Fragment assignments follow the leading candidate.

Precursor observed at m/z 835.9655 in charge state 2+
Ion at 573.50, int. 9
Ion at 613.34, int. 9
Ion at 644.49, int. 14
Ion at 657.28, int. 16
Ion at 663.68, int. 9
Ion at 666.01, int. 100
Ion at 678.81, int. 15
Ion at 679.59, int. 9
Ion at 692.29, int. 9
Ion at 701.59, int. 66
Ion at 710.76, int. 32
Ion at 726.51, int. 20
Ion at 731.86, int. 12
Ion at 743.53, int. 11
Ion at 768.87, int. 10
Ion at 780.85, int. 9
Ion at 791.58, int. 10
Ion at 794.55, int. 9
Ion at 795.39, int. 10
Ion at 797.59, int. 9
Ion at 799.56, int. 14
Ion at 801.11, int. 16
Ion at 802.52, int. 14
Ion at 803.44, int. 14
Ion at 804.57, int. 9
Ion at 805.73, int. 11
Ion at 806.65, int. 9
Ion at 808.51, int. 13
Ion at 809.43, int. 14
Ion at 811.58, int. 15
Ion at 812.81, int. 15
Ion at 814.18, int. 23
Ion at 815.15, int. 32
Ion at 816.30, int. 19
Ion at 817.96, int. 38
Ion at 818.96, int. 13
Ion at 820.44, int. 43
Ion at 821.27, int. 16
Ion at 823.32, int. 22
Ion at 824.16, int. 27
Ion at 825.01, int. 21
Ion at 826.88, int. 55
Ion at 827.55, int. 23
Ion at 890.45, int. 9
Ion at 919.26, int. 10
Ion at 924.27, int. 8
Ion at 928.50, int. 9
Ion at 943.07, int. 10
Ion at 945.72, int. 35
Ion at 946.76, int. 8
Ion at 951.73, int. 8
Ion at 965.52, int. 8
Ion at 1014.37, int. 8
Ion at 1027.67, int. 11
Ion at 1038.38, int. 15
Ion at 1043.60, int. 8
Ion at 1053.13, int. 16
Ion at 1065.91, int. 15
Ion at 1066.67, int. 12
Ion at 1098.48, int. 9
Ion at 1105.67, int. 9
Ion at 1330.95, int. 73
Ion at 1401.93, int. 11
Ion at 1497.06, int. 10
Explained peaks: y6 743.53, y7 +F 890.45, y9 +NT 1105.67, y11 +PQ 1330.95, y11^2 666.01, y12 +A 1401.93, y12^2 701.59, b9 928.50, y5-17 613.34, y6-17 726.51, precursor-18^2 826.88
Call: GLVAPQNTFLENIVR
Confidence: probable, 90%
Modified residues: none; Elemental formula: C75H123N21O22; Calculated mass: 1669.9152 Da; Error: +0.8 ppm; Precursor neutral mass: 1669.916 Da; Order not fixed by the main ion series: G1-V3, P5-Q6, N7-T8, L10-R15

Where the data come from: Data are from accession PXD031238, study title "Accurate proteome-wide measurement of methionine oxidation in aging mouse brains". Species: Mus musculus. Recorded for this sample: strain: C57BL/6; material: brain cortex. Digest: trypsin. Recorded with CID fragmentation (instrument: Orbitrap Fusion Lumos). The fragment scans are low resolution (about ±0.5 m/z).